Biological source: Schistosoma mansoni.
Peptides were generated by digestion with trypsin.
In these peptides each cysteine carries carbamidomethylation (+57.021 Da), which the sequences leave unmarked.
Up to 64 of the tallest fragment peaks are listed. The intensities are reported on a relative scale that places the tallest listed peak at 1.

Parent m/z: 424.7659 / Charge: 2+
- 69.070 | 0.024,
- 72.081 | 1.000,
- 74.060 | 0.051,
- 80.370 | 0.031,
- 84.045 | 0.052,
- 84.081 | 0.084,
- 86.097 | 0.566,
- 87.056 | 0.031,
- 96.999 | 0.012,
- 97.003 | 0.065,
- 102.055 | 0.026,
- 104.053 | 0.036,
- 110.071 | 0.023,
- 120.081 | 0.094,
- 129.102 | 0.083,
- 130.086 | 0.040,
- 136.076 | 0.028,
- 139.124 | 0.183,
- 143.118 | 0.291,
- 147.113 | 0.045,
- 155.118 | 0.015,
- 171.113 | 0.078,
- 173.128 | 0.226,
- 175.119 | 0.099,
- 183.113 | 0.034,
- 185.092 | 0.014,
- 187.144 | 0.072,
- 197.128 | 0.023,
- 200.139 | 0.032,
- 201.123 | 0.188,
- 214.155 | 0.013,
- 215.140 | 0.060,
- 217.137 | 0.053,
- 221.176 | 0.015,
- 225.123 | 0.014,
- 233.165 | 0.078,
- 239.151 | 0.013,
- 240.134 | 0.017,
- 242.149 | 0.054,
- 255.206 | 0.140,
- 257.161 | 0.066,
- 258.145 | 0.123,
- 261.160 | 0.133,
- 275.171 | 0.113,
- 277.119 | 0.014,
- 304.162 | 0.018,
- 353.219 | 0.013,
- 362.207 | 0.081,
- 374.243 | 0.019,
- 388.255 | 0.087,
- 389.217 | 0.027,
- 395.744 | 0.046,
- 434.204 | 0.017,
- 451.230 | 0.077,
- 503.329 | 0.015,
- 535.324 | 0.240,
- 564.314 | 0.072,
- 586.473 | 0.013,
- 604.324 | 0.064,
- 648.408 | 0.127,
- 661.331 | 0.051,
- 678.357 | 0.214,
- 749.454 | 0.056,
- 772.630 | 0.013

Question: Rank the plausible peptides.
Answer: VTIFIQK, 0.99

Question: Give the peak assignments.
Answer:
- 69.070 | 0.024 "unassigned",
- 72.081 | 1.000 "imm. V",
- 74.060 | 0.051 "imm. T",
- 80.370 | 0.031 "unassigned",
- 84.045 | 0.052 "imm. Q-NH3",
- 84.081 | 0.084 "imm. K-NH3",
- 86.097 | 0.566 "imm. L/I",
- 87.056 | 0.031 "unassigned",
- 96.999 | 0.012 "unassigned",
- 97.003 | 0.065 "unassigned",
- 102.055 | 0.026 "unassigned",
- 104.053 | 0.036 "unassigned",
- 110.071 | 0.023 "unassigned",
- 120.081 | 0.094 "imm. F",
- 129.102 | 0.083 "y1-H2O",
- 130.086 | 0.040 "y1-NH3",
- 136.076 | 0.028 "unassigned",
- 139.124 | 0.183 "unassigned",
- 143.118 | 0.291 "unassigned",
- 147.113 | 0.045 "y1",
- 155.118 | 0.015 "unassigned",
- 171.113 | 0.078 "unassigned",
- 173.128 | 0.226 "a2",
- 175.119 | 0.099 "unassigned",
- 183.113 | 0.034 "b2-H2O",
- 185.092 | 0.014 "unassigned",
- 187.144 | 0.072 "int(TI-CO)",
- 197.128 | 0.023 "int(TI-H2O)",
- 200.139 | 0.032 "unassigned",
- 201.123 | 0.188 "b2",
- 214.155 | 0.013 "int(IQ-CO)",
- 215.140 | 0.060 "int(TI)",
- 217.137 | 0.053 "unassigned",
- 221.176 | 0.015 "unassigned",
- 225.123 | 0.014 "unassigned",
- 233.165 | 0.078 "int(IF-CO)",
- 239.151 | 0.013 "unassigned",
- 240.134 | 0.017 "unassigned",
- 242.149 | 0.054 "int(IQ)",
- 255.206 | 0.140 "unassigned",
- 257.161 | 0.066 "y2-H2O",
- 258.145 | 0.123 "y2-NH3",
- 261.160 | 0.133 "int(IF)",
- 275.171 | 0.113 "y2",
- 277.119 | 0.014 "unassigned",
- 304.162 | 0.018 "unassigned",
- 353.219 | 0.013 "unassigned",
- 362.207 | 0.081 "int(TIF)",
- 374.243 | 0.019 "int(IFI)",
- 388.255 | 0.087 "y3",
- 389.217 | 0.027 "int(FIQ)",
- 395.744 | 0.046 "unassigned",
- 434.204 | 0.017 "unassigned",
- 451.230 | 0.077 "unassigned",
- 503.329 | 0.015 "unassigned",
- 535.324 | 0.240 "y4",
- 564.314 | 0.072 "unassigned",
- 586.473 | 0.013 "unassigned",
- 604.324 | 0.064 "unassigned",
- 648.408 | 0.127 "y5",
- 661.331 | 0.051 "unassigned",
- 678.357 | 0.214 "unassigned",
- 749.454 | 0.056 "y6",
- 772.630 | 0.013 "unassigned"

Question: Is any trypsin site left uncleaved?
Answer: There are none.